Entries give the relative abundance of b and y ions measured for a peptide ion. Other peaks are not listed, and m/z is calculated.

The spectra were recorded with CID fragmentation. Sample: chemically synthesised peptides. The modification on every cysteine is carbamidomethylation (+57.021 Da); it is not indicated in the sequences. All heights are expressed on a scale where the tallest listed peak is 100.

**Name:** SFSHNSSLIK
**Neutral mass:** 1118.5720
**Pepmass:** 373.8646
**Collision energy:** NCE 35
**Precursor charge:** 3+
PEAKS
  [147.113] 1 <y1>
  [235.108] 12 <b2>
  [330.640] 1 <b6 2+>
  [443.243] 100 <y8 2+>
  [460.313] 2 <y4>
  [516.777] 8 <y9 2+>
  [661.388] 1 <y6>

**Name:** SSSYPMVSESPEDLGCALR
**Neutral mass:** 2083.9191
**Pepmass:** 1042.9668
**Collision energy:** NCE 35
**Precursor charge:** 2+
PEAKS
  [359.240] 2 <y3>
  [425.167] 2 <b4>
  [519.271] 2 <y4>
  [559.269] 2 <y10 2+>
  [576.292] 16 <y5>
  [623.790] 3 <y11 2+>
  [653.260] 3 <b6>
  [667.306] 2 <y12 2+>
  [689.376] 19 <y6>
  [716.840] 9 <y13 2+>
  [752.328] 9 <b7>
  [782.361] 2 <y14 2+>
  [804.403] 10 <y7>
  [830.887] 100 <y15 2+>
  [839.360] 4 <b8>
  [912.419] 18 <y16 2+>
  [933.446] 4 <y8>
  [968.403] 9 <b9>
  [999.451] 7 <y18 2+>
  [1030.499] 42 <y9>
  [1055.435] 1 <b10>
  [1117.531] 61 <y10>
  [1246.573] 19 <y11>
  [1281.530] 2 <b12>
  [1333.605] 83 <y12>
  [1396.557] 9 <b13>
  [1432.674] 12 <y13>
  [1509.641] 7 <b14>
  [1563.714] 2 <y14>
  [1566.663] 2 <b15>
  [1660.767] 29 <y15>
  [1726.693] 2 <b16>
  [1797.731] 1 <b17>
  [1910.862] 6 <y17>

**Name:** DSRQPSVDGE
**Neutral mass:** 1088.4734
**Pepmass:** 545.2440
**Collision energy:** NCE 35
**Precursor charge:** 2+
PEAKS
  [203.066] 1 <b2>
  [205.082] 15 <y2>
  [320.109] 29 <y3>
  [359.167] 9 <b3>
  [385.693] 4 <b7 2+>
  [419.177] 8 <y4>
  [443.207] 12 <b8 2+>
  [444.215] 2 <y8 2+>
  [471.717] 40 <b9 2+>
  [487.226] 77 <b4>
  [506.209] 5 <y5>
  [584.279] 5 <b5>
  [603.262] 58 <y6>
  [671.311] 21 <b6>
  [731.321] 7 <y7>
  [770.379] 100 <b7>
  [885.406] 40 <b8>
  [887.422] 6 <y8>
  [942.428] 27 <b9>

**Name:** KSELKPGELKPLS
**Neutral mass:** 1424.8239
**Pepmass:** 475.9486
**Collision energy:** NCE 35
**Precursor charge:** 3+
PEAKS
  [316.187] 12 <y3>
  [345.177] 1 <b3>
  [420.745] 41 <y8 2+>
  [435.240] 40 <b8 2+>
  [444.282] 4 <y4>
  [458.261] 12 <b4>
  [484.792] 5 <y9 2+>
  [491.782] 3 <b9 2+>
  [541.334] 10 <y10 2+>
  [555.830] 5 <b10 2+>
  [557.366] 8 <y5>
  [586.356] 9 <b5>
  [604.356] 6 <b11 2+>
  [605.856] 12 <y11 2+>
  [649.372] 100 <y12 2+>
  [660.898] 9 <b12 2+>
  [686.408] 3 <y6>
  [743.430] 5 <y7>
  [840.483] 27 <y8>
  [982.557] 12 <b9>

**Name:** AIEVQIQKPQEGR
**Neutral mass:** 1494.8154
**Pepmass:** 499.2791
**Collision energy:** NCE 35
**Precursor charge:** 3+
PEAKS
  [185.128] 7 <b2>
  [293.651] 2 <y5 2+>
  [314.171] 4 <b3>
  [357.698] 9 <y6 2+>
  [413.239] 7 <b4>
  [421.728] 9 <y7 2+>
  [455.771] 2 <b8 2+>
  [478.270] 8 <y8 2+>
  [541.298] 3 <b5>
  [542.299] 20 <y9 2+>
  [586.294] 4 <y5>
  [591.833] 15 <y10 2+>
  [654.382] 4 <b6>
  [656.354] 100 <y11 2+>
  [782.441] 3 <b7>

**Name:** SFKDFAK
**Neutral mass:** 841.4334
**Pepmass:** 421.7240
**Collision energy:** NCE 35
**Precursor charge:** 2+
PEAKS
  [147.113] 14 <y1>
  [218.150] 5 <y2>
  [235.108] 17 <b2>
  [304.674] 15 <y5 2+>
  [348.671] 1 <b6 2+>
  [363.203] 5 <b3>
  [365.218] 63 <y3>
  [378.208] 25 <y6 2+>
  [478.230] 48 <b4>
  [480.245] 36 <y4>
  [608.340] 100 <y5>
  [625.298] 5 <b5>
  [696.335] 29 <b6>
  [755.409] 2 <y6>

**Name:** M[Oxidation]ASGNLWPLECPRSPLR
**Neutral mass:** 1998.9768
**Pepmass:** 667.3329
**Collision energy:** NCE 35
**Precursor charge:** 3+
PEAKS
  [219.080] 5 <b2>
  [288.203] 2 <y2>
  [306.112] 1 <b3>
  [363.133] 1 <b4>
  [385.256] 1 <y3>
  [443.240] 7 <y7 2+>
  [472.288] 2 <y4>
  [477.176] 5 <b5>
  [507.761] 5 <y8 2+>
  [564.303] 4 <y9 2+>
  [590.260] 13 <b6>
  [612.830] 100 <y10 2+>
  [628.389] 3 <y5>
  [705.869] 82 <y11 2+>
  [725.442] 2 <y6>
  [762.411] 25 <y12 2+>
  [764.855] 4 <b13 2+>
  [776.340] 12 <b7>
  [808.371] 3 <b14 2+>
  [819.433] 16 <y13 2+>
  [847.943] 51 <y14 2+>
  [873.392] 1 <b8>
  [885.472] 2 <y7>
  [891.459] 69 <y15 2+>
  [913.440] 3 <b16 2+>
  [926.978] 14 <y16 2+>
  [1115.519] 1 <b10>

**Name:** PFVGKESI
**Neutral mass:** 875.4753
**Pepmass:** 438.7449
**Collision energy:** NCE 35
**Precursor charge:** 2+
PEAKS
  [132.102] 1 <y1>
  [219.134] 5 <y2>
  [245.128] 51 <b2>
  [329.682] 2 <b6 2+>
  [344.197] 14 <b3>
  [348.177] 2 <y3>
  [373.198] 8 <b7 2+>
  [390.219] 2 <y7 2+>
  [401.218] 2 <b4>
  [476.271] 2 <y4>
  [529.313] 3 <b5>
  [533.293] 39 <y5>
  [632.361] 100 <y6>
  [658.356] 3 <b6>
  [745.388] 5 <b7>
  [779.430] 20 <y7>

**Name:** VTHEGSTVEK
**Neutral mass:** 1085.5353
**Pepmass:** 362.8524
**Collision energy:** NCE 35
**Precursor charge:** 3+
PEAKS
  [147.113] 3 <y1>
  [188.116] 2 <y3 2+>
  [201.123] 2 <b2>
  [234.116] 3 <b4 2+>
  [238.639] 6 <y4 2+>
  [276.155] 6 <y2>
  [306.143] 2 <b6 2+>
  [338.182] 6 <b3>
  [356.667] 62 <b7 2+>
  [375.224] 11 <y3>
  [406.201] 6 <b8 2+>
  [443.717] 10 <y8 2+>
  [476.271] 10 <y4>
  [494.241] 100 <y9 2+>
  [563.304] 1 <y5>
  [611.278] 2 <b6>
  [712.326] 2 <b7>
  [749.368] 2 <y7>
  [811.394] 1 <b8>